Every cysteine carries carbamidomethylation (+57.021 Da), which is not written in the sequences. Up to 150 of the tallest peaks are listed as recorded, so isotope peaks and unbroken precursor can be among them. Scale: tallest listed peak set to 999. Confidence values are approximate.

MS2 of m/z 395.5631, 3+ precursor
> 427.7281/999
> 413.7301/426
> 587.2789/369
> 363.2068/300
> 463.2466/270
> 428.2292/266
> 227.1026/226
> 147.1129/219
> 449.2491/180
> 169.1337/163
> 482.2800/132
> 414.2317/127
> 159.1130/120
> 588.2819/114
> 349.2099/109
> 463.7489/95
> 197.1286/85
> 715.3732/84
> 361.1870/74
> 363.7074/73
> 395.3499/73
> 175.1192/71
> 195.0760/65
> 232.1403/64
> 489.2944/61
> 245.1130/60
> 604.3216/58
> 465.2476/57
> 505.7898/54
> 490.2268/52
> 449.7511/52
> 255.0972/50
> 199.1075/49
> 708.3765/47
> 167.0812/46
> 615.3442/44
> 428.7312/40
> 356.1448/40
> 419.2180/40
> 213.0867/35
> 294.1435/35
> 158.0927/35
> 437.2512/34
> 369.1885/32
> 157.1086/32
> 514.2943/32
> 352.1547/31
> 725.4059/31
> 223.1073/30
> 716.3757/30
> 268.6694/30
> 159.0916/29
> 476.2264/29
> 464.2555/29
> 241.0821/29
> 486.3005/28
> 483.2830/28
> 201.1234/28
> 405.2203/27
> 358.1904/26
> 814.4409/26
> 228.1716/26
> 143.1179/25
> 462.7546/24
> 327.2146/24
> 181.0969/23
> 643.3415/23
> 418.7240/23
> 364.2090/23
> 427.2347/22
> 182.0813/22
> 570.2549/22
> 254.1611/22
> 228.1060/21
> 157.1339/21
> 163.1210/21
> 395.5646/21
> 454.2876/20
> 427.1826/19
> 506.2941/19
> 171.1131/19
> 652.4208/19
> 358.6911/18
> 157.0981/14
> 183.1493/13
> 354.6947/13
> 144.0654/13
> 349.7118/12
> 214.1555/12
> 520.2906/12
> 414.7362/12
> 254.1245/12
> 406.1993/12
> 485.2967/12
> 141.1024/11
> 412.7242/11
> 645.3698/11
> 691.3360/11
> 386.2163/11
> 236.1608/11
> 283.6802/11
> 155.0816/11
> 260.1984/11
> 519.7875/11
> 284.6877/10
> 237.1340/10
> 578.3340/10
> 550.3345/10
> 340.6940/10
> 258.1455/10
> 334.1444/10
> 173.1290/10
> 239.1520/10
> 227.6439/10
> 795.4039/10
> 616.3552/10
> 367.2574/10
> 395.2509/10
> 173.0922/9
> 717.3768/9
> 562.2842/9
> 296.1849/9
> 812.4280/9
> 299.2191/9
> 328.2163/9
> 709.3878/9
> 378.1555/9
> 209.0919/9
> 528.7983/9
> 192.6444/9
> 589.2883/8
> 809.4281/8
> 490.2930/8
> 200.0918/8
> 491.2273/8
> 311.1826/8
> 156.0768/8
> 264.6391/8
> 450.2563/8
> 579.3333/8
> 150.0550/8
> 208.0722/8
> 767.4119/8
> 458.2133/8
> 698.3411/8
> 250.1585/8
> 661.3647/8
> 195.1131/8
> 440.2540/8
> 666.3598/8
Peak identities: [(427.73, "b7++"), (363.21, "b6++"), (463.25, "b8++"), (428.23, "b7++ isotope"), (147.11, "y1"), (482.28, "b4-NH3"), (463.75, "b8++ isotope"), (363.71, "b6++ isotope"), (505.79, "y9-H2O++"), (708.38, "b6-NH3"), (428.73, "b7++ 2nd isotope"), (356.14, "int. PEE"), (419.22, "b7-NH3++"), (157.11, "b2++"), (725.41, "b6"), (483.28, "b4-NH3 isotope"), (418.72, "b7-H2O++"), (364.21, "b6++ 2nd isotope"), (395.56, "precursor+++"), (427.18, "int. PEEA"), (506.29, "y9-H2O++ isotope"), (354.69, "b6-NH3++"), (520.29, "b9++ isotope"), (260.20, "y2"), (519.79, "b9++"), (296.18, "b2-NH3"), (250.16, "b4++")]
Peptide call: RRVSPEEAIK
Estimated probability: 0.95
Competing matches: none close
Molecular formula: C50H89N17O16; Mass error: +0.1 ppm; Organism: Equus caballus; Neutral mass: 1183.667 Da

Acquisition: The biological source of the sample is Equus caballus. The study examines systemic proteome changes in early equine pregnancy by comparing blood plasma from pregnant and non-pregnant Thoroughbred mares at day 14 after ovulation. Plasma results were aligned with proteomes of uterine fluid (histotroph) and conceptus yolk sac fluid from 14-day pregnant mares. The protein sample was treated with trypsin for digestion. Fragmentation: HCD.